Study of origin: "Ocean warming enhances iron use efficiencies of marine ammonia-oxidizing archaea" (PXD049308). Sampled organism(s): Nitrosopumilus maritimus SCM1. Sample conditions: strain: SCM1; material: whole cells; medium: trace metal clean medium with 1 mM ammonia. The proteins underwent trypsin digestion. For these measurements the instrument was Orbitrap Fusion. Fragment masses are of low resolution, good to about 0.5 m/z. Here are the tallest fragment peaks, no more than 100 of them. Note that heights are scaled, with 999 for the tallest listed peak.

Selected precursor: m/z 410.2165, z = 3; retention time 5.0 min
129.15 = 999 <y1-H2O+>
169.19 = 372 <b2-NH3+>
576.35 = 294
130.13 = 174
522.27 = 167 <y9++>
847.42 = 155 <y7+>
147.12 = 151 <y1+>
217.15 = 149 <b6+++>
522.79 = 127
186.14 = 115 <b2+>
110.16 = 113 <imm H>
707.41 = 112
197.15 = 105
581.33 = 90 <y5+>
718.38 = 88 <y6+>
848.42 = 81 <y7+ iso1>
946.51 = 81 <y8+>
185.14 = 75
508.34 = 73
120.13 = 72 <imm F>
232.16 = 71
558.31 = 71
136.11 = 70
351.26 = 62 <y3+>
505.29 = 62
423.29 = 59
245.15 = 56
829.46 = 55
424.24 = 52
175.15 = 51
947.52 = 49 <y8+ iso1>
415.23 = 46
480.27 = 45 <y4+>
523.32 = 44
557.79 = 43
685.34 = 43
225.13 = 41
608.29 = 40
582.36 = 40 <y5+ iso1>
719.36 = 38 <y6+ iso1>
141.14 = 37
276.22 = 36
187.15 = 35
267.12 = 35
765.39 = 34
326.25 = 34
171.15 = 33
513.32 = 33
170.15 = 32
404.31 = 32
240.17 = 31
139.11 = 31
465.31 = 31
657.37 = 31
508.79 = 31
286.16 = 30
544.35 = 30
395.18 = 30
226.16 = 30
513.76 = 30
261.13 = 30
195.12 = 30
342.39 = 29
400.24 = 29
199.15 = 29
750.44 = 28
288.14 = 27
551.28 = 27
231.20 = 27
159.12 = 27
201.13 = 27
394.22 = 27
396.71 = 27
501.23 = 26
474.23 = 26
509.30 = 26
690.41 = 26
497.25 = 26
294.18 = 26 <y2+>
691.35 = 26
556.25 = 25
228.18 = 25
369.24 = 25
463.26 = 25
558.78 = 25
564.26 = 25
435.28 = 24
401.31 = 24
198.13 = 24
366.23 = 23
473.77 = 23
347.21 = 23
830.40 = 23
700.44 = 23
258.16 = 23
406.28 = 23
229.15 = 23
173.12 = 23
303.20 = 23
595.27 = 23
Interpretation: GKPVEHTEGFK (0.99)
Intensity explained: 46%
Cleavages seen: 9 of 10
From protein: Glycosyl transferase family 4 (Nmar_0244, A9A312)
Residues: 266-276
Measured neutral mass: 1227.628 Da
Residues whose order the peaks leave open: G1-K2